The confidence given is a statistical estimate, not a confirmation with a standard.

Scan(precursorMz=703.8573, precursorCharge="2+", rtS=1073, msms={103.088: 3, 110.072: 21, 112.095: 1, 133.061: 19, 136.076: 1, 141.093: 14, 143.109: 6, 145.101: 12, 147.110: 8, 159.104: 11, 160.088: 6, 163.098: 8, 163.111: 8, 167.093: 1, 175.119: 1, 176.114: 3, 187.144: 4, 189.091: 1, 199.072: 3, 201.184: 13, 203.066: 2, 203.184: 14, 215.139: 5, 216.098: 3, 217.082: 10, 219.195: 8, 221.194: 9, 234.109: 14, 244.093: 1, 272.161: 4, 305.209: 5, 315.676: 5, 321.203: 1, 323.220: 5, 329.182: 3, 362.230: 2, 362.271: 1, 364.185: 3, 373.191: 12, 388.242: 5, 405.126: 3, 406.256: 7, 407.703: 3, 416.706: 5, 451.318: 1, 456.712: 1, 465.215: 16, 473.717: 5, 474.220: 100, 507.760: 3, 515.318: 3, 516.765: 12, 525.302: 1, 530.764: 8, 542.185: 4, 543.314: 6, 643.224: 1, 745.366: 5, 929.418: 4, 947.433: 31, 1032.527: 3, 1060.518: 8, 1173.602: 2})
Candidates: {"[+304.2054]-THSDSDILTN": "near certain"}
Mods: an iTRAQ 8-plex tag on the N-terminus
Chemical formula: C51[13C]7H95N16[15N]O23
Calculated monoisotopic mass: 1405.6992 Da
Share of listed intensity explained: 59%
Backbone bonds with an ion: 8 of 9
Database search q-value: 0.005
Interpreted peaks:
  133.061 y1
  234.109 y2
  406.256 b1
  543.314 b2
  745.366 b4
  416.706 b5²⁺
  947.433 b6
  474.220 b6²⁺
  1060.518 b7
  530.764 b7²⁺
  1173.602 b8
  216.098 y2-H2O
  217.082 y2-NH3
  329.182 y3-H2O
  525.302 b2-H2O
  407.703 b5-H2O²⁺
  929.418 b6-H2O
  465.215 b6-H2O²⁺
  515.318 a2
  1032.527 a7
  187.144 int. LT-CO
  203.066 int. SD
  215.139 int. LT
  405.126 int. SDSD
  110.072 immonium H
  305.209 cleaved tag

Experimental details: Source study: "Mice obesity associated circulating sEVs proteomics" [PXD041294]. Sample details: organism: Mus musculus; strain: C57BL/6; material: circulating small extracellular vesicles from blood; extract: ultracentrifugation-purified small extracellular vesicles, tryptic peptides; diet: control diet and high fat diet samples mixed (iTRAQ). Cleaved with trypsin. Which instrument? Q Exactive.